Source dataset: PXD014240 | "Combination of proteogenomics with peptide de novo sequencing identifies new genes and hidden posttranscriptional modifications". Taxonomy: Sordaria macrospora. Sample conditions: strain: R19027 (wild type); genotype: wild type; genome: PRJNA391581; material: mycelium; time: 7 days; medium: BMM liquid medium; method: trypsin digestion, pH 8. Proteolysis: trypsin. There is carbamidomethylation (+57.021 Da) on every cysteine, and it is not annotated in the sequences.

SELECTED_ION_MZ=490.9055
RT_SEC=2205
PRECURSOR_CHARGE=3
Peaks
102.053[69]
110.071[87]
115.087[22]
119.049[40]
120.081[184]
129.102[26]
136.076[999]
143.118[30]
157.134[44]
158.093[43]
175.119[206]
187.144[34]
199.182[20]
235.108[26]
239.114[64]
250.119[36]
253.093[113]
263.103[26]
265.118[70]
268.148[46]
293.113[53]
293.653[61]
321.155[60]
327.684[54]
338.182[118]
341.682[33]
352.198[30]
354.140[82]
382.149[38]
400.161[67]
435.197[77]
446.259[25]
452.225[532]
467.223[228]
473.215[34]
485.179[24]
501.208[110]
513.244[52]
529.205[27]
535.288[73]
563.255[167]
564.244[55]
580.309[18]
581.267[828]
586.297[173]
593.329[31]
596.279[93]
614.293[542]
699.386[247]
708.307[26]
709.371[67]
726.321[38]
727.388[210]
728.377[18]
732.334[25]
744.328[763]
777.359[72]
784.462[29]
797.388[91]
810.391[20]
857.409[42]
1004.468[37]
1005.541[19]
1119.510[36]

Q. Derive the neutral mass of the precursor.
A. 1469.695 Da = 3 × (m/z − 1.00728).

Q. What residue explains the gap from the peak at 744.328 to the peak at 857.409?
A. The gap comes to 113.081. The residue that fits is leucine or isoleucine (L/I), residue mass 113.084.

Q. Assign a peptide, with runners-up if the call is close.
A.
* ITHDFLYENYR, 99%

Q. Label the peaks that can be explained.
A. 136.076 (imm(Y)), 581.267 (y4+), 744.328 (y5+), 614.293 (b5+), 452.225 (y3+), 467.223 (b4+), 175.119 (y1+), 120.081 (imm(F)), 586.297 (a5+), 563.255 (y4-H2O+), 338.182 (y2+), 253.093 (int. HD), 501.208 (int. THDF), 596.279 (b5-H2O+), 110.071 (imm(H)), 354.140 (int. THD), 435.197 (y3-NH3+), 265.118 (int. YE-CO), 709.371 (b6-H2O+), 400.161 (int. HDF), 239.114 (int. TH), 321.155 (y2-NH3+), 564.244 (y4-NH3+), 293.113 (int. YE), 513.244 (int. HDFL), 158.093 (y1-NH3+), 857.409 (y6+), 726.321 (y5-H2O+), 1119.510 (y8+), 187.144 (a2+), 352.198 (b3+), 263.103 (int. DF), 235.108 (int. DF-CO)

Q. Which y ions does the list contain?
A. y1, y2, y3, y4, y5, y6 and y8.

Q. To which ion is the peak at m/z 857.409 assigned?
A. Peak at m/z 857.409, assigned y6+: the last 6 residues (LYENYR), charge 1+.

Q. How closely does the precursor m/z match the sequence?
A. Error in ppm: +0.5 (calculated m/z 490.9053).

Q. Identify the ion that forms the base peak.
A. At m/z 136.076 the ion is imm(Y), which denotes the immonium ion of tyrosine.